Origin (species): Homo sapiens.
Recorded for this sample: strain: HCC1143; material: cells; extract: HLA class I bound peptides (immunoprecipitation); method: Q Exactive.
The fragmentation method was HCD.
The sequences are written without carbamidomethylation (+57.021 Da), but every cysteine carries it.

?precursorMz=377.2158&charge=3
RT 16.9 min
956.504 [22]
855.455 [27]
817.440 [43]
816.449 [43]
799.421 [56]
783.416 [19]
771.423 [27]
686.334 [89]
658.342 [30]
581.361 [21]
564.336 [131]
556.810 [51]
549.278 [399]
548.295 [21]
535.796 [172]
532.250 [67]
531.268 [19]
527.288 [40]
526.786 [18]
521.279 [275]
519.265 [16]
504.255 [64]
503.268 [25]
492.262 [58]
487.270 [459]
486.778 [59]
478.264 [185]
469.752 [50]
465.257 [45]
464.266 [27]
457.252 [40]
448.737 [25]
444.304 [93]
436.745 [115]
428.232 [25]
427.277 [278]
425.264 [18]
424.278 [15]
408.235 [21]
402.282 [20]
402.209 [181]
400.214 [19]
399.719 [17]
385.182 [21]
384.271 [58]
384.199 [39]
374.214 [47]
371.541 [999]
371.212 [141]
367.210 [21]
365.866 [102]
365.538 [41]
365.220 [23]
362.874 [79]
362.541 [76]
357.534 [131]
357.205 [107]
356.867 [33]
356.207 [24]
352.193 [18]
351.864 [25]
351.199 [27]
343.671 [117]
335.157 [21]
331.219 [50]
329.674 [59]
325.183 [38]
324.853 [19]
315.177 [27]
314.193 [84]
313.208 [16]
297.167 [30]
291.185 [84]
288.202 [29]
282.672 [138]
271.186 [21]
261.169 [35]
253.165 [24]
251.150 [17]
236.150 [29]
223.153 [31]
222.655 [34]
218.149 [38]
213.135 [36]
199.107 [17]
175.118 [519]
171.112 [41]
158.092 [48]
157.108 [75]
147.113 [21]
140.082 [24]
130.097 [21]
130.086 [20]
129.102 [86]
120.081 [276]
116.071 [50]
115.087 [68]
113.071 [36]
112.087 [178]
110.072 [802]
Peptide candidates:
* RTGSFHIRR, probability 99%
Chemical formula: C48H80N20O12
Calculated mass: 1128.6265 Da
Mass error: -0.8 ppm
Share of listed intensity explained: 74%
Cleavages seen: 8 of 8
From protein: Integrin beta-4 (ITGB4, P16144)
Location: 394-402
Peaks accounted for: parent-NH3 3+ at 371.54 | imm. H at 110.07 | y1 at 175.12 | y8 2+ at 487.27 | b5 at 549.28 | y3-NH3 at 427.28 | imm. F at 120.08 | a5 at 521.28 | b8 2+ at 478.26 | b4 at 402.21 | imm. R-NH3 at 112.09 | parent-H2O 3+ at 371.21 | y4-NH3 2+ at 282.67 | y4-NH3 at 564.34 | b6 2+ at 343.67 | y7 2+ at 436.75 | y3 at 444.30 | b6 at 686.33 | y2-NH3 at 314.19 | y4 2+ at 291.19 | y1-H2O at 157.11 | b5-NH3 at 532.25 | b7 at 799.42 | y2 at 331.22 | b8-NH3 2+ at 469.75 | b3 2+ at 158.09 | a4 at 374.21 | b4-H2O at 384.20 | y8 3+ at 325.18 | y3 2+ at 222.66 | internal HI-CO at 223.15 | a6 at 658.34 | b3-H2O at 297.17 | y7-NH3 at 855.46 | b3 at 315.18 | a7 at 771.42 | y7-NH3 2+ at 428.23 | y5-NH3 2+ at 356.21 | y8-NH3 at 956.50 | b6-NH3 2+ at 335.16 | b4-NH3 at 385.18 | y6 2+ at 408.24 | y4 at 581.36 | b5-H2O at 531.27 | b7 2+ at 400.21 | internal HI at 251.15 | y6-NH3 2+ at 399.72 | y2-H2O at 313.21